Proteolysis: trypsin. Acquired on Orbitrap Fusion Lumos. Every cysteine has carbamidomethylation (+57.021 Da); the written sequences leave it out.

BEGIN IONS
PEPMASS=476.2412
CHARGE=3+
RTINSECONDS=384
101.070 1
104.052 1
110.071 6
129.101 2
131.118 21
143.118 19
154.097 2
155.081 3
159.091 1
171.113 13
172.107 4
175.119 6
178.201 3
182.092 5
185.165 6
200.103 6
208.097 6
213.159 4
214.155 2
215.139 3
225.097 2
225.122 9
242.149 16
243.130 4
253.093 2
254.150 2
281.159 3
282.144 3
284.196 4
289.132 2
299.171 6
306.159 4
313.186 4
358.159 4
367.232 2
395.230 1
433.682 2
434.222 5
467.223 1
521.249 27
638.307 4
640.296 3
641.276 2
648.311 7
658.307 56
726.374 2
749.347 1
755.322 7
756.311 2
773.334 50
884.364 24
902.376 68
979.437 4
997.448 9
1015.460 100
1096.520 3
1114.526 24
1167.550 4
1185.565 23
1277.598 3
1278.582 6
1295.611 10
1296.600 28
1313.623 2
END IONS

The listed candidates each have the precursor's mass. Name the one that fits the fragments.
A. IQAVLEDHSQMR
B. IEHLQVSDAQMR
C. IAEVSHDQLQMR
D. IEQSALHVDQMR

A; IQAVLEDHSQMR.

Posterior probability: 99%
Peak labels: imm. Q (101.070), imm. M (104.052), imm. H (110.071), int. AV-CO (143.118), int. AV (171.113), int. QA-CO (172.107), y1 (175.119), int. VL-CO (185.165), int. QA (200.103), int. VL (213.159), a2 (214.155), int. HS (225.097), b2-NH3 (225.122), b2 (242.149), int. DH (253.093), int. AVL (284.196), y2-NH3 (289.132), int. QAV (299.171), y2 (306.159), b3 (313.186), int. LED (358.159), b4-NH3 (395.230), y3 (434.222), y4 (521.249), y5-H2O (640.296), y5-NH3 (641.276), y11-H2O 2+ (648.311), y5 (658.307), y6-H2O (755.322), y6-NH3 (756.311), y6 (773.334), y7-H2O (884.364), y7 (902.376), y8-H2O (997.448), y8 (1015.460), y9-H2O (1096.520), y9 (1114.526), y10-H2O (1167.550), y10 (1185.565), y11-H2O (1295.611), y11-NH3 (1296.600), y11 (1313.623)